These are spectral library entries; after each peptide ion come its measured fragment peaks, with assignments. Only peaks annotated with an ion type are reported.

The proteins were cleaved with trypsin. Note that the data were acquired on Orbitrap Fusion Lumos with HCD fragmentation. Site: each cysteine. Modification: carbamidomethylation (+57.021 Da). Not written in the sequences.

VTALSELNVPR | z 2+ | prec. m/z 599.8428
86.097=73(Imm-L/I) 102.055=6(Imm-E) 145.098=7(internal-TA-CO) 157.134=16(internal-AL-CO)
173.093=10(internal-TA) 173.129=48(a2) 175.120=15(y1) 183.114=37(b2-H2O)
185.129=11(internal-AL) 197.129=5(internal-VP) 201.124=39(b2) 217.083=5(internal-SE)
244.167=7(a3) 254.151=81(b3-H2O) 272.173=30(y2) 286.177=6(internal-TAL)
357.251=10(a4) 371.241=8(y3) 385.247=6(b4) 485.285=20(y4)
727.412=27(y6) 814.445=100(y7) 998.566=43(y9) 1099.614=5(y10)
Reliability: 0.99